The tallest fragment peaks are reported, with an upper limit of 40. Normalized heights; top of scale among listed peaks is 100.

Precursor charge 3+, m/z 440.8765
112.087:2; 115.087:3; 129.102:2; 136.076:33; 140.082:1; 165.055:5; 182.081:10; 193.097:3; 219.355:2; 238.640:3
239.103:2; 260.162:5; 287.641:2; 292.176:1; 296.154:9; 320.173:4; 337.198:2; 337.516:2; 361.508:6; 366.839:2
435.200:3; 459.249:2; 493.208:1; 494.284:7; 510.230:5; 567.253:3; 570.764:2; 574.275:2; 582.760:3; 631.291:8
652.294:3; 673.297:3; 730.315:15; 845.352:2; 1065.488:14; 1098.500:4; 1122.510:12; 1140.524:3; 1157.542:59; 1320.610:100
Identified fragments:
y1	182.081
y2	239.103
y4	510.230
y5	673.297
y6	730.315
y7	845.352
y9++	582.760
b2	320.173
b3++	238.640
b4++	296.154
y4-NH3	493.208
b3-NH3	459.249
b4-NH3	574.275
b4-NH3++	287.641
b5-NH3	631.291
b8-NH3	1065.488
b9-NH3	1122.510
a2	292.176
p-NH3+++	435.200
p	1320.610
Imm-R-NH3	112.087
Imm-Y	136.076
Shortlist:
#1 RYRDGYRDGY (99%)
Elemental formula: C57H81N19O18
Error: +5.3 ppm
Bonds covered: 8 of 9
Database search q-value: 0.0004
Source protein: Eukaryotic translation initiation factor 4B (EIF4B, P23588)
Order not shown by the fragments: R7-D8

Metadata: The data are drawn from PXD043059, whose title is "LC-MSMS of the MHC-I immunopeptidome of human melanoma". The sample was sourced from Homo sapiens. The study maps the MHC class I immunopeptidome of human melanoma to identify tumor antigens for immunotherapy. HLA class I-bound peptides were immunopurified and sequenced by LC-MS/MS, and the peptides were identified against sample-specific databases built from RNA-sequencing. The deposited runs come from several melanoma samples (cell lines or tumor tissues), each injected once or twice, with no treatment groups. The sample: extract: MHC class I immunoprecipitated peptides. The experiment did not involve protease digestion of the sample. Acquisition was done on orbitrap.